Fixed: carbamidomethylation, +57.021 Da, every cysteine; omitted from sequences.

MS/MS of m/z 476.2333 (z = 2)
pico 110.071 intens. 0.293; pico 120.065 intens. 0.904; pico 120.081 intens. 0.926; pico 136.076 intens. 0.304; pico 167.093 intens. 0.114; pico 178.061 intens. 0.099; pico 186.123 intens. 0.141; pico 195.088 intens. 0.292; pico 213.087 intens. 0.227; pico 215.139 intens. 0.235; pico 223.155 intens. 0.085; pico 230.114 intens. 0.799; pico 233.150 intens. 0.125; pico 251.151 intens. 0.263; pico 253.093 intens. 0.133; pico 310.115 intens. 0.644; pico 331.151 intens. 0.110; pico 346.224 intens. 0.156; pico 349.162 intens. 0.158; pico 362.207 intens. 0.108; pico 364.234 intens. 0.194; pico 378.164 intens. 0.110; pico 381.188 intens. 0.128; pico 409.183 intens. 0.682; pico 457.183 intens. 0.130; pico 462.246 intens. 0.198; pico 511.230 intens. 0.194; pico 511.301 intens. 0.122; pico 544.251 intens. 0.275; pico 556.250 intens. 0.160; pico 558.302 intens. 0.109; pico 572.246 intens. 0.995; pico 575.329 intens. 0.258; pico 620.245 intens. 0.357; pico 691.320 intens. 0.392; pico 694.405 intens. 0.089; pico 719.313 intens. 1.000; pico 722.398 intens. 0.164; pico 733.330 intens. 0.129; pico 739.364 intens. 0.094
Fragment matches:
m/z 719.313: b6
m/z 572.246: b5
m/z 120.081: immonium F
m/z 120.065: y1
m/z 409.183: b4
m/z 310.115: b3
m/z 691.320: a6
m/z 136.076: immonium Y
m/z 110.071: immonium H
m/z 195.088: b2
m/z 544.251: a5
m/z 215.139: y2-H2O
m/z 253.093: int HD
m/z 381.188: a4
m/z 233.150: y2
m/z 167.093: a2
m/z 378.164: int DVY
m/z 362.207: y3-H2O
m/z 739.364: y6-H2O
Proposed peptides:
#1 GHDVYFLT, 99%
Mods: none
Elemental formula: C45H62N10O13
Mass error: +2.4 ppm
Bonds covered: 6 of 7
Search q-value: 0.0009
Termini: one end was not made by the enzyme
Stretches of unproven order: G1-H2

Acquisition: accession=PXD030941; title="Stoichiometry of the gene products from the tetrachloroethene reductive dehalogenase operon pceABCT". Cell-free extracts and soluble and membrane fractions from cultures grown on H2 with tetrachloroethene were analysed by discovery shotgun proteomics. These runs guided peptide selection for a targeted, heavy-peptide quantification. For digestion, trypsin was used. The spectra were recorded on Orbitrap Exploris 480.